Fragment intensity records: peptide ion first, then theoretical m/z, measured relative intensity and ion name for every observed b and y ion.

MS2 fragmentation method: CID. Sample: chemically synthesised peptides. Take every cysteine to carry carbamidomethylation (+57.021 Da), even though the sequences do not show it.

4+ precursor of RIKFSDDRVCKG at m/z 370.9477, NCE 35
102.571 1% (y(2)++)
135.600 1% (b(2)++)
182.457 2% (b(4)+++)
199.647 4% (b(3)++)
204.134 7% (y(2))
207.116 9% (y(5)+++)
211.467 3% (b(5)+++)
232.120 2% (y(4)++)
249.810 1% (b(6)+++)
270.192 30% (b(2))
273.182 43% (b(4)++)
288.152 3% (b(7)+++)
310.171 73% (y(5)++)
312.812 5% (y(8)+++)
316.698 8% (b(5)++)
340.186 16% (b(8)+++)
364.165 13% (y(3))
367.684 1% (y(6)++)
373.209 1% (b(9)+++)
374.211 4% (b(6)++)
398.287 83% (b(3))
425.198 32% (y(7)++)
426.552 38% (b(10)+++)
431.725 14% (b(7)++)
442.227 18% (y(11)+++)
463.233 14% (y(4))
468.714 100% (y(8)++)
469.250 73% (b(11)+++)
509.775 1% (b(8)++)
542.248 41% (y(9)++)
545.356 3% (b(4))
559.309 1% (b(9)++)
606.296 3% (y(10)++)
619.334 3% (y(5))
632.388 1% (b(5))
639.325 2% (b(10)++)
703.372 1% (b(11)++)
734.361 3% (y(6))
747.415 1% (b(6))
849.388 1% (y(7))
862.442 1% (b(7))
936.420 1% (y(8))

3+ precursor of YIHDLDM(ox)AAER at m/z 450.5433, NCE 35
175.119 16% (y(1))
188.103 2% (y(3)++)
223.622 4% (y(4)++)
265.124 14% (b(4)++)
277.155 4% (b(2))
297.139 32% (y(5)++)
304.162 33% (y(2))
321.666 1% (b(5)++)
354.653 9% (y(6)++)
375.199 100% (y(3))
379.179 23% (b(6)++)
414.214 5% (b(3))
446.236 27% (y(4))
452.697 1% (b(7)++)
468.708 2% (y(8)++)
488.216 25% (b(8)++)
523.734 12% (b(9)++)
529.241 10% (b(4))
537.238 25% (y(9)++)
588.255 3% (b(10)++)
593.271 15% (y(5))
642.325 7% (b(5))
708.298 2% (y(6))
757.352 24% (b(6))
821.382 1% (y(7))
904.387 5% (b(7))
936.409 1% (y(8))
975.424 2% (b(8))
1046.461 1% (b(9))

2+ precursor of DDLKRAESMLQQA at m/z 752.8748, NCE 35
218.114 1% (y(2))
231.061 1% (b(2))
344.145 1% (b(3))
346.172 3% (y(3))
350.193 1% (b(6)++)
458.230 2% (b(8)++)
459.256 5% (y(4))
472.240 2% (b(4))
517.258 5% (y(9)++)
580.292 7% (b(10)++)
581.306 4% (y(10)++)
590.297 3% (y(5))
628.341 5% (b(5))
637.848 36% (y(11)++)
644.322 21% (b(11)++)
677.329 13% (y(6))
695.361 32% (y(12)++)
699.378 34% (b(6))
708.351 100% (b(12)++)
806.371 1% (y(7))
828.421 16% (b(7))
877.408 4% (y(8))
915.453 5% (b(8))
1033.510 9% (y(9))
1046.494 17% (b(9))
1159.578 20% (b(10))
1161.604 1% (y(10))
1274.688 1% (y(11))
1287.636 23% (b(11))

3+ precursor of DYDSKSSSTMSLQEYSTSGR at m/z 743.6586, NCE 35
232.140 10% (y(2))
254.130 2% (y(5)++)
279.098 7% (b(2))
305.129 3% (b(5)++)
319.172 27% (y(3))
335.661 6% (y(6)++)
348.645 2% (b(6)++)
392.161 3% (b(7)++)
394.124 6% (b(3))
400.183 4% (y(7)++)
420.220 50% (y(4))
464.212 19% (y(8)++)
481.157 11% (b(4))
486.201 6% (b(9)++)
507.252 82% (y(5))
520.754 8% (y(9)++)
551.721 4% (b(10)++)
564.270 22% (y(10)++)
609.251 14% (b(5))
629.790 21% (y(11)++)
651.780 19% (b(12)++)
670.315 100% (y(6))
680.314 20% (y(12)++)
696.284 12% (b(6))
715.809 62% (b(13)++)
723.830 12% (y(13)++)
780.330 76% (b(14)++)
783.316 10% (b(7))
799.358 78% (y(7))
810.862 6% (y(15)++)
861.862 58% (b(15)++)
870.348 14% (b(8))
874.910 4% (y(16)++)
905.378 43% (b(16)++)
918.426 15% (y(17)++)
927.417 76% (y(8))
971.395 15% (b(9))
975.939 21% (y(18)++)
1027.928 10% (b(19)++)
1040.501 11% (y(9))
1057.471 2% (y(19)++)
1102.436 17% (b(10))
1127.533 14% (y(10))
1189.468 19% (b(11))
1258.573 3% (y(11))
1302.552 9% (b(12))
1359.621 4% (y(12))
1430.610 1% (b(13))

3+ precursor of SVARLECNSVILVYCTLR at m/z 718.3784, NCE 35
258.145 1% (b(3))
275.144 2% (y(4)++)
288.203 11% (y(2))
356.676 2% (y(5)++)
389.251 14% (y(3))
406.210 4% (y(6)++)
414.246 4% (b(4))
462.752 9% (y(7)++)
509.243 10% (b(9)++)
519.294 13% (y(8)++)
527.330 3% (b(5))
549.281 63% (y(4))
558.777 47% (b(10)++)
612.344 4% (y(10)++)
615.319 100% (b(11)++)
656.373 15% (b(6))
671.861 58% (b(12)++)
712.345 94% (y(5))
721.395 1% (b(13)++)
749.381 3% (y(12)++)
802.927 50% (b(14)++)
811.413 72% (y(6))
816.403 4% (b(7))
870.445 2% (y(14)++)
882.942 20% (b(15)++)
924.497 42% (y(7))
930.446 4% (b(8))
933.466 30% (b(16)++)
948.495 4% (y(15)++)
990.008 28% (b(17)++)
1017.478 5% (b(9))
1033.548 5% (y(17)++)
1037.581 34% (y(8))
1116.547 27% (b(10))
1136.650 2% (y(9))
1223.682 1% (y(10))
1229.631 10% (b(11))
1337.725 1% (y(11))
1342.715 2% (b(12))
1441.783 1% (b(13))

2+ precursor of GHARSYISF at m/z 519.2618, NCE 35
166.086 13% (y(1))
195.088 7% (b(2))
253.118 37% (y(2))
255.133 1% (b(5)++)
266.125 2% (b(3))
336.664 7% (b(6)++)
366.202 3% (y(3))
393.206 44% (b(7)++)
422.222 5% (y(7)++)
422.226 5% (b(4))
436.722 100% (b(8)++)
490.751 3% (y(8)++)
509.258 1% (b(5))
529.266 1% (y(4))
616.298 1% (y(5))
672.321 13% (b(6))
772.399 5% (y(6))
785.405 65% (b(7))
843.436 15% (y(7))
872.437 14% (b(8))

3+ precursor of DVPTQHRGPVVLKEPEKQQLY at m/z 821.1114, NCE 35
295.165 5% (y(2))
312.155 1% (b(3))
339.664 1% (b(6)++)
340.192 1% (y(5)++)
413.203 1% (b(4))
423.224 8% (y(3))
446.225 1% (b(8)++)
453.240 2% (y(7)++)
494.752 2% (b(9)++)
541.262 2% (b(5))
544.286 17% (b(10)++)
551.282 5% (y(4))
581.809 9% (y(9)++)
593.820 39% (b(11)++)
638.351 4% (y(10)++)
650.362 51% (b(12)++)
678.321 15% (b(6))
679.377 19% (y(5))
687.885 4% (y(11)++)
714.410 68% (b(13)++)
737.419 6% (y(12)++)
778.931 48% (b(14)++)
785.946 7% (y(13)++)
808.420 5% (y(6))
814.456 1% (y(14)++)
834.422 7% (b(7))
891.979 13% (b(16)++)
892.507 18% (y(15)++)
905.473 100% (y(7))
956.026 32% (b(17)++)
961.036 25% (y(16)++)
988.496 1% (b(9))
1020.055 23% (b(18)++)
1025.066 14% (y(17)++)
1034.515 41% (y(8))
1075.589 19% (y(18)++)
1084.085 26% (b(19)++)
1087.564 6% (b(10))
1124.116 94% (y(19)++)
1140.627 16% (b(20)++)
1162.610 21% (y(9))
1186.633 10% (b(11))
1275.694 9% (y(10))
1299.717 7% (b(12))
1374.763 3% (y(11))
1427.812 3% (b(13))
1556.854 2% (b(14))
1570.884 1% (y(13))
1627.905 1% (y(14))
1784.006 1% (y(15))

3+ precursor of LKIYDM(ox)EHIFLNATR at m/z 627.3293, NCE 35
242.186 6% (b(2))
276.167 1% (y(2))
317.184 1% (b(5)++)
347.204 2% (y(3))
355.270 4% (b(3))
361.203 1% (y(6)++)
417.745 1% (y(7)++)
455.223 1% (b(7)++)
461.247 4% (y(4))
486.275 10% (y(8)++)
518.334 2% (b(4))
523.752 9% (b(8)++)
550.796 4% (y(9)++)
574.331 8% (y(5))
580.294 10% (b(9)++)
633.361 2% (b(5))
653.829 2% (b(10)++)
681.827 6% (y(11)++)
710.371 2% (b(11)++)
721.399 14% (y(6))
763.359 29% (y(12)++)
767.392 2% (b(12)++)
780.396 1% (b(6))
819.901 100% (y(13)++)
834.483 8% (y(7))
853.435 2% (b(14)++)
883.948 4% (y(14)++)
909.439 1% (b(7))
971.542 1% (y(8))
1046.498 2% (b(8))
1100.585 1% (y(9))
1159.582 1% (b(9))
1247.620 1% (y(10))
1604.814 1% (b(13))

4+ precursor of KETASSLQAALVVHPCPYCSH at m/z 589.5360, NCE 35
180.100 1% (b(3)++)
202.073 1% (y(3)++)
215.618 1% (b(4)++)
243.109 1% (y(2))
258.145 1% (b(2))
259.134 1% (b(5)++)
332.131 1% (y(5)++)
353.137 1% (y(8)+++)
359.193 9% (b(3))
386.160 1% (y(9)+++)
403.139 1% (y(3))
412.147 2% (y(6)++)
419.183 1% (y(10)+++)
423.222 16% (b(8)++)
430.230 3% (b(4))
456.878 3% (y(11)+++)
458.740 17% (b(9)++)
460.673 5% (y(7)++)
479.268 2% (b(14)+++)
480.557 6% (y(12)+++)
494.259 15% (b(10)++)
504.236 11% (y(13)+++)
517.262 4% (b(5))
529.203 5% (y(8)++)
546.922 32% (y(14)+++)
550.801 35% (b(11)++)
566.203 3% (y(4))
578.737 20% (y(9)++)
584.617 1% (y(15)+++)
597.314 1% (b(17)+++)
600.335 15% (b(12)++)
604.294 13% (b(6))
613.627 2% (y(16)+++)
628.271 32% (y(10)++)
642.638 3% (y(17)+++)
649.869 2% (b(13)++)
651.668 3% (b(18)+++)
663.255 2% (y(5))
666.317 2% (y(18)+++)
684.813 64% (y(11)++)
717.378 20% (b(7))
718.399 10% (b(14)++)
720.332 69% (y(12)++)
734.022 4% (b(20)+++)
755.850 100% (y(13)++)
766.925 3% (b(15)++)
819.879 50% (y(14)++)
823.286 1% (y(6))
845.436 8% (b(8))
876.421 1% (y(15)++)
895.467 1% (b(17)++)
916.473 4% (b(9))
920.339 1% (y(7))
987.511 1% (b(10))
1049.496 1% (y(19)++)
1057.398 1% (y(8))
1100.530 2% (b(20)++)
1100.595 2% (b(11))
1156.466 1% (y(9))
1199.663 1% (b(12))
1255.535 1% (y(10))
1368.619 1% (y(11))

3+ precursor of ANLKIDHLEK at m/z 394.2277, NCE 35
147.113 12% (y(1))
186.087 29% (b(2))
195.123 1% (y(3)++)
214.137 1% (b(4)++)
263.653 29% (y(4)++)
276.155 5% (y(2))
299.171 6% (b(3))
321.166 4% (y(5)++)
328.192 2% (b(6)++)
377.708 15% (y(6)++)
396.722 1% (b(7)++)
427.266 1% (b(4))
441.756 34% (y(7)++)
453.264 7% (b(8)++)
498.298 100% (y(8)++)
517.785 36% (b(9)++)
526.298 27% (y(4))
540.350 3% (b(5))
555.319 72% (y(9)++)
641.325 10% (y(5))
655.377 12% (b(6))
754.409 19% (y(6))
792.436 3% (b(7))
882.504 2% (y(7))
905.520 1% (b(8))
995.588 1% (y(8))

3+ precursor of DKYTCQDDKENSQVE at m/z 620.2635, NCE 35
204.100 1% (b(3)++)
244.129 1% (b(2))
247.129 5% (y(2))
375.187 1% (y(3))
398.668 1% (b(6)++)
407.193 1% (b(3))
417.204 1% (y(7)++)
456.182 1% (b(7)++)
462.219 1% (y(4))
508.240 1% (b(4))
513.695 1% (b(8)++)
532.231 6% (y(9)++)
576.262 2% (y(5))
577.743 1% (b(9)++)
596.260 1% (y(10)++)
642.264 1% (b(10)++)
668.271 1% (b(5))
676.275 1% (y(11)++)
699.286 4% (b(11)++)
705.305 1% (y(6))
726.799 1% (y(12)++)
742.802 2% (b(12)++)
796.329 1% (b(6))
806.831 69% (b(13)++)
833.400 1% (y(7))
856.365 100% (b(14)++)
872.378 1% (y(14)++)
911.356 1% (b(7))
948.427 1% (y(8))
1026.383 1% (b(8))
1063.454 1% (y(9))
1154.478 1% (b(9))
1191.512 1% (y(10))
1283.521 1% (b(10))
1452.591 1% (y(12))
1484.596 1% (b(12))

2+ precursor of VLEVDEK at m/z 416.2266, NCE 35
147.113 1% (y(1))
213.160 31% (b(2))
245.629 1% (y(4)++)
276.155 11% (y(2))
310.150 1% (y(5)++)
342.202 5% (b(3))
366.692 2% (y(6)++)
391.182 3% (y(3))
441.271 1% (b(4))
490.251 13% (y(4))
556.298 11% (b(5))
619.293 100% (y(5))
685.340 1% (b(6))
732.377 10% (y(6))

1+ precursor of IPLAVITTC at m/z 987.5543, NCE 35
280.096 1% (y(2))
324.228 1% (b(3))
381.144 40% (y(3))
395.265 9% (b(4))
494.228 100% (y(4))
494.334 100% (b(5))
593.296 9% (y(5))
607.418 87% (b(6))
664.333 6% (y(6))
708.465 24% (b(7))
777.417 4% (y(7))
809.513 12% (b(8))
874.470 5% (y(8))

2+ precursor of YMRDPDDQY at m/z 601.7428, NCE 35
182.081 3% (y(1))
295.111 3% (b(2))
310.140 7% (y(2))
425.167 2% (y(3))
447.177 19% (b(7)++)
451.212 10% (b(3))
454.691 1% (y(7)++)
511.206 100% (b(8)++)
520.211 1% (y(8)++)
540.194 1% (y(4))
566.239 15% (b(4))
637.246 10% (y(5))
663.292 1% (b(5))
752.273 6% (y(6))
778.319 10% (b(6))
893.346 25% (b(7))
908.374 12% (y(7))
1021.404 16% (b(8))
1039.415 1% (y(8))